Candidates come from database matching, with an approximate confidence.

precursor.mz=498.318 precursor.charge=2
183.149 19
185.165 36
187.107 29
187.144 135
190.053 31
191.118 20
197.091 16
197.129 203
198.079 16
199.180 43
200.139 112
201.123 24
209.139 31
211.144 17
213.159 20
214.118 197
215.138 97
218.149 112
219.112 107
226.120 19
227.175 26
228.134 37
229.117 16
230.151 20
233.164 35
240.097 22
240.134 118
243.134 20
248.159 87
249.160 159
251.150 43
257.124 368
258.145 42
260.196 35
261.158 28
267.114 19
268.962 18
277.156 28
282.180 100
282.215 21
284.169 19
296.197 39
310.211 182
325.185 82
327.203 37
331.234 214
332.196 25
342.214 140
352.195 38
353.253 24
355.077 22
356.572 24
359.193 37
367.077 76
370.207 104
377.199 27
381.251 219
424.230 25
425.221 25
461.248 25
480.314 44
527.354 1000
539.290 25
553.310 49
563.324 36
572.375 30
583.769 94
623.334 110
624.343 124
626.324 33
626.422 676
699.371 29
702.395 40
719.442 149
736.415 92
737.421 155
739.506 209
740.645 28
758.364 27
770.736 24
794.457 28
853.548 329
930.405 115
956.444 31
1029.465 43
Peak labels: y2 (218.149); y3 (331.234); y5 (527.354); y6 (626.422); y7 (739.506); y8 (853.548); b2 (257.124); b3 (370.207); y2-H2O (200.139); y2-NH3 (201.123); b2-NH3 (240.097); b3-H2O (352.195); a3 (342.214); internal IV-CO (185.165); internal VP (197.129); internal IV (213.159); internal NI (228.134); internal VPV (296.197); internal IVP (310.211); internal NIV (327.203); internal PVIA (381.251)
Assignment: [Carbamyl]-VNIVPVIAK
Chance of being right: 0.99
Close rivals: nothing close
Elemental formula: C46H82N12O12
Calculated monoisotopic mass: 994.6175 Da
Share of listed intensity explained: 55%
Bonds covered: 6 of 8
Measured neutral mass: 994.621 Da

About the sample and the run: The sample was obtained from Homo sapiens. Sample details: material: cell lysate tryptic digest; method: 1D RP UHPLC-MS/MS, 360 min gradient. Enzymatic digestion was performed using trypsin. Dissociation method: HCD.